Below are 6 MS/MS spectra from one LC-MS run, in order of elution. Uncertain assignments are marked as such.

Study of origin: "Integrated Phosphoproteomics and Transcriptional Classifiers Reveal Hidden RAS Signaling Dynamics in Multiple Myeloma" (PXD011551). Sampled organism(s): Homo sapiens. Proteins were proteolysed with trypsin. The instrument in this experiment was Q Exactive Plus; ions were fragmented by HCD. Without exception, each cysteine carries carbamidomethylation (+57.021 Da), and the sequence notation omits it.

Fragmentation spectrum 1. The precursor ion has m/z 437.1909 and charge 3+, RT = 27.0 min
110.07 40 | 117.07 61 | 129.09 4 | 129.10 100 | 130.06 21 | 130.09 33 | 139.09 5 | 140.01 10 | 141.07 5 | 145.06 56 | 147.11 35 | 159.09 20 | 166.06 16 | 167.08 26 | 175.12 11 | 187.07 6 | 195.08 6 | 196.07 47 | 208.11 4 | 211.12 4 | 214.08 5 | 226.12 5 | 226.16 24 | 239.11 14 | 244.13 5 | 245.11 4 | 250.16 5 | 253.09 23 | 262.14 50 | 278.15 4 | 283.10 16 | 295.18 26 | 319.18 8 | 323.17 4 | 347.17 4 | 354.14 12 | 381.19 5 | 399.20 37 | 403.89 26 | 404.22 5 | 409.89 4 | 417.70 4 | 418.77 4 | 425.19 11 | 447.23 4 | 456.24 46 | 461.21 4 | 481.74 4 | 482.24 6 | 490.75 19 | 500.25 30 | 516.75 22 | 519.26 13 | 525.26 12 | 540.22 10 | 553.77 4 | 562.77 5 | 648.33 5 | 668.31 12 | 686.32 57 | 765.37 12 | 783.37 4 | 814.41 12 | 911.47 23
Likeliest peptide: SGSS[Phospho]PKWTHDK (prob. 95%)
Error: +0.7 ppm
Species: Homo sapiens
Neutral mass: 1308.551 Da
Assigned peaks: 129.10 is y1-H2O | 117.07 is a2 | 686.32 is y5 | 145.06 is b2 | 262.14 is y2 | 456.24 is y7++ | 110.07 is imm(H) | 399.20 is y3 | 147.11 is y1 | 130.09 is y1-NH3 | 500.25 is y4 | 226.16 is PK internal | 911.47 is y7 | 253.09 is HD internal | 159.09 is imm(W) | 490.75 is y8-H3PO4++ | 239.11 is TH internal | 354.14 is THD internal | 668.31 is y5-H2O | 814.41 is y6 | 765.37 is PKWTHD internal | 425.19 is WTH internal | 540.22 is WTHD internal | 482.24 is y4-H2O | 381.19 is y3-H2O | 244.13 is y2-H2O | 562.77 is y10-H3PO4++ | 214.08 is b3-H2O | 447.23 is y7-H2O++ | 211.12 is TH-CO internal | 245.11 is y2-NH3

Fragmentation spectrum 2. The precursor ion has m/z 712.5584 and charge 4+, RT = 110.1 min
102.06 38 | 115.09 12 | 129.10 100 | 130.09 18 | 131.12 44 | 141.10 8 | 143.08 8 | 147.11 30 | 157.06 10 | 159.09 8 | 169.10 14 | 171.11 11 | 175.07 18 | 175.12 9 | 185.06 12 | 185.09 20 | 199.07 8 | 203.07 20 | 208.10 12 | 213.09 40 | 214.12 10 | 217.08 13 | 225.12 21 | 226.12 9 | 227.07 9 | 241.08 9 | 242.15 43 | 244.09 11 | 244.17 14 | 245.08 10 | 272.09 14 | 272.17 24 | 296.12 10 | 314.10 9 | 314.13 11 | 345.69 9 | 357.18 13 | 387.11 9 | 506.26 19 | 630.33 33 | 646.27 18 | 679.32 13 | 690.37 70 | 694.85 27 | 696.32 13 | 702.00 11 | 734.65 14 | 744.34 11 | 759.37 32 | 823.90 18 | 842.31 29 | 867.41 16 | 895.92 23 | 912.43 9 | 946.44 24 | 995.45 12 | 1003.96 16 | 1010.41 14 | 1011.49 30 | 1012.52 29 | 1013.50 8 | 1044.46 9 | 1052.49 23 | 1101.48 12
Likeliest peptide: LQDSSDPDTGSEEEGSSRLS[Phospho]PPHSPR (prob. 65%); LQDSSDPDTGSEEEGSS[Phospho]RLSPPHSPR (prob. 20%); LQDSSDPDTGSEEEGS[Phospho]SRLSPPHSPR (prob. 15%)
The fragments leave the site open.
Species: Homo sapiens
Neutral mass: 2846.204 Da
Assigned peaks for the first candidate: 690.37 is y6 | 242.15 is b2 | 102.06 is imm(E) | 630.33 is y12-H3PO4++ | 759.37 is y14-H3PO4++ | 694.85 is y13-H3PO4++ | 272.17 is y2 | 946.44 is y18-H3PO4++ | 1052.49 is y20-H3PO4++ | 895.92 is y17-H3PO4++ | 225.12 is b2-NH3 | 646.27 is b6 | 823.90 is y15-H3PO4++ | 1003.96 is y19-H3PO4++ | 867.41 is y16-H3PO4++ | 734.65 is y20+++ | 679.32 is y12++ | 357.18 is b3 | 995.45 is y18++ | 1101.48 is y20++ | 314.13 is PDT internal | 296.12 is PDT-H2O internal | 345.69 is y6++ | 175.12 is y1

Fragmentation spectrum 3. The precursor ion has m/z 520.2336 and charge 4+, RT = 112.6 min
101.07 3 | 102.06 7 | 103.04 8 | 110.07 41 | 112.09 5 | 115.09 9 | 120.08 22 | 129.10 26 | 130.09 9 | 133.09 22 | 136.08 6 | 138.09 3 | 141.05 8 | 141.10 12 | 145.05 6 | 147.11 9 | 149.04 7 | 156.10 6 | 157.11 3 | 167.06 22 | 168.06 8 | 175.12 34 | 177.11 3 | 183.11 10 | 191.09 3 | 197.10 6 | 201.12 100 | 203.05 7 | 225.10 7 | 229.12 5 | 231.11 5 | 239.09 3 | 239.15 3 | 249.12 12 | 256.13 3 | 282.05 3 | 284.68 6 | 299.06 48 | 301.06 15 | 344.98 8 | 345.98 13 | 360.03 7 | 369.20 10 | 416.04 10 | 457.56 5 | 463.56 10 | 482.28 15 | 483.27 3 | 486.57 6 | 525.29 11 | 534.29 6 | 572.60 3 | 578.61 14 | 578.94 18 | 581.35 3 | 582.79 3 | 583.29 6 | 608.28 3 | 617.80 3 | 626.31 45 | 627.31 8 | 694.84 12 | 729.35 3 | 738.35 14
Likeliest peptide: DLEFSHS[Phospho]DSRDQVIGHR (prob. 60%); DLEFSHSDS[Phospho]RDQVIGHR (prob. 40%)
The fragments leave the site open.
Species: Homo sapiens
Neutral mass: 2076.905 Da
Assigned peaks for the first candidate: 201.12 is a2 | 626.31 is y11-H3PO4++ | 110.07 is imm(H) | 175.12 is y1 | 120.08 is imm(F) | 482.28 is y4 | 738.35 is y13-H3PO4++ | 694.84 is y12-H3PO4++ | 525.29 is y9-H2O++ | 369.20 is y3 | 102.06 is imm(E) | 225.10 is SH internal | 583.29 is y10-NH3++ | 534.29 is y9++ | 197.10 is SH-CO internal | 112.09 is imm(R-NH3) | 229.12 is b2 | 101.07 is imm(Q) | 581.35 is y5 | 157.11 is y1-H2O

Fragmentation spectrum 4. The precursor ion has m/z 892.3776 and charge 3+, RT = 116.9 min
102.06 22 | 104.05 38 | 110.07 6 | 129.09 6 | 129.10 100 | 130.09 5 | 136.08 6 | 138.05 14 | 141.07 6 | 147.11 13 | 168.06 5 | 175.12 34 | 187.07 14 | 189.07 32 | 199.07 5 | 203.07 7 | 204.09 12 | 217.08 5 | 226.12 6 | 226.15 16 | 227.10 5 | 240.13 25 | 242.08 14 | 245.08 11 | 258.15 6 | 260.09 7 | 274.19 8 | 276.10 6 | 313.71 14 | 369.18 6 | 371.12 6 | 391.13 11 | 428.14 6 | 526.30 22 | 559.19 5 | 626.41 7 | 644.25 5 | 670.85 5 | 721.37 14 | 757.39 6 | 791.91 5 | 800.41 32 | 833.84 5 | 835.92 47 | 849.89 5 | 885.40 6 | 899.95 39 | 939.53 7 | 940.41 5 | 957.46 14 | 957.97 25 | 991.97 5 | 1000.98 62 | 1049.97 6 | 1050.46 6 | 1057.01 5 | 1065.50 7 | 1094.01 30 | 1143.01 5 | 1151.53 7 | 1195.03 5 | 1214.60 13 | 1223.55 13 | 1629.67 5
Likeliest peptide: MGSDGESDQASATSSDEVQS[Phospho]PVRVR (prob. 95%)
Error: -2.5 ppm
Species: Homo sapiens
Neutral mass: 2674.111 Da
Assigned peaks: 1000.98 is y19-H3PO4++ | 835.92 is y16-H3PO4++ | 899.95 is y17-H3PO4++ | 104.05 is imm(M) | 175.12 is y1 | 800.41 is y15-H3PO4++ | 189.07 is b2 | 1094.01 is y21-H3PO4++ | 102.06 is imm(E) | 526.30 is y9-H3PO4++ | 187.07 is GE internal | 313.71 is y5++ | 242.08 is GSD-H2O internal | 721.37 is y13-H3PO4++ | 1223.55 is y24-H3PO4++ | 245.08 is DE internal | 391.13 is b4 | 274.19 is y2 | 1065.50 is y20-H3PO4++ | 260.09 is GSD internal | 1151.53 is y22-H3PO4++ | 203.07 is SD internal | 626.41 is y5 | 1049.97 is y19++ | 276.10 is b3 | 670.85 is y12-H3PO4++ | 217.08 is ES internal | 1143.01 is y21++ | 559.19 is b6-H2O | 199.07 is ES-H2O internal

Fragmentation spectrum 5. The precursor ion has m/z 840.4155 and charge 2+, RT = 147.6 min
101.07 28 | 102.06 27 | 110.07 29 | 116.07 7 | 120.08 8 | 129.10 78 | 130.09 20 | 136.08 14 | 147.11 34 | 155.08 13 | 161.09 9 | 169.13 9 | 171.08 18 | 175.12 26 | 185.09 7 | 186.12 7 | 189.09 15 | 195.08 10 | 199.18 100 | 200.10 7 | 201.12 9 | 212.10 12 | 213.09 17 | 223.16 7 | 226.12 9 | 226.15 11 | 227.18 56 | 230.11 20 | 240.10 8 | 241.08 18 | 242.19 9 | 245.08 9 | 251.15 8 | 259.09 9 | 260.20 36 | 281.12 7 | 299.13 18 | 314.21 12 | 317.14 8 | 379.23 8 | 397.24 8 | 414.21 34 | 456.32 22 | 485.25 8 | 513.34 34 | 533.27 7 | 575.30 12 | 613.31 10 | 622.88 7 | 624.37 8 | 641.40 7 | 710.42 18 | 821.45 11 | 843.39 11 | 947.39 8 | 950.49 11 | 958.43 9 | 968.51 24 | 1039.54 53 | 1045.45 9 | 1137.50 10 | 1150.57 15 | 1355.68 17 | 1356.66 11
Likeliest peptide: LLSTQAEES[Phospho]QGPVLK (prob. 99%)
Error: -0.9 ppm
Species: Homo sapiens
Neutral mass: 1678.816 Da
Assigned peaks: 199.18 is a2 | 129.10 is y1-H2O | 227.18 is b2 | 1039.54 is y10-H3PO4 | 260.20 is y2 | 513.34 is y5 | 147.11 is y1 | 101.07 is imm(Q) | 102.06 is imm(E) | 968.51 is y9-H3PO4 | 456.32 is y4 | 230.11 is TQ internal | 130.09 is y1-NH3 | 241.08 is EE-H2O internal | 710.42 is y7-H3PO4 | 171.08 is ST-H2O internal | 299.13 is STQ-H2O internal | 1355.68 is y13-H3PO4 | 189.09 is ST internal | 155.08 is GP internal | 314.21 is b3 | 212.10 is TQ-H2O internal | 201.12 is LS internal | 161.09 is ST-CO internal | 259.09 is EE internal | 242.19 is y2-H2O | 624.37 is y6-NH3 | 317.14 is STQ internal | 397.24 is b4-H2O | 641.40 is y6 | 200.10 is QA internal

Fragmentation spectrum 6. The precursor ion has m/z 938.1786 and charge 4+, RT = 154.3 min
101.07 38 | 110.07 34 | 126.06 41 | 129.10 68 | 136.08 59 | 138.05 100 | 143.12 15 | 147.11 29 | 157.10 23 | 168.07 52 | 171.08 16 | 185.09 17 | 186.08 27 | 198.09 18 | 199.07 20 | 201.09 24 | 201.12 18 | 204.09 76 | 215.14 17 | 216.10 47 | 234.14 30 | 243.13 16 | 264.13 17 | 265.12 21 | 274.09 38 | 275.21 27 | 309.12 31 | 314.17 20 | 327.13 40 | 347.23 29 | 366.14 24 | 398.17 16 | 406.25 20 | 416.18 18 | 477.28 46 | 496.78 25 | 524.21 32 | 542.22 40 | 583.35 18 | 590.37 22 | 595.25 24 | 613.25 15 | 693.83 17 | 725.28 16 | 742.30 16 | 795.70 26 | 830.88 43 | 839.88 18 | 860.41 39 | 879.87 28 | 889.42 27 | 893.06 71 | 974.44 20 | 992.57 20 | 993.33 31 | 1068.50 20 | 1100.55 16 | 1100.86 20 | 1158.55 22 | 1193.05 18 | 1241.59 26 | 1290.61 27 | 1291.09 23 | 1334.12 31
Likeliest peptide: ESQNTAEIISPPS[Phospho]PDRPPHSQTSGSCYYHVISK (prob. 65%); ESQNTAEIIS[Phospho]PPSPDRPPHSQTSGSCYYHVISK (prob. 15%); ES[Phospho]QNTAEIISPPSPDRPPHSQTSGSCYYHVISK (prob. 5%)
The fragments leave the site open.
Species: Homo sapiens
Neutral mass: 3748.685 Da
Assigned peaks for the first candidate: 893.06 is y23+++ | 129.10 is y1-H2O | 136.08 is imm(Y) | 542.22 is b5-H2O | 327.13 is b3-H2O | 101.07 is imm(Q) | 110.07 is imm(H) | 234.14 is y2 | 147.11 is y1 | 347.23 is y3 | 1241.59 is y22-H3PO4++ | 1158.55 is y20++ | 314.17 is AEI internal | 974.44 is y17++ | 199.07 is b2-H2O | 416.18 is NTAE internal | 1193.05 is y21-H3PO4++ | 583.35 is y5 | 215.14 is y4-NH3++ | 742.30 is b7-H2O | 613.25 is b6-H2O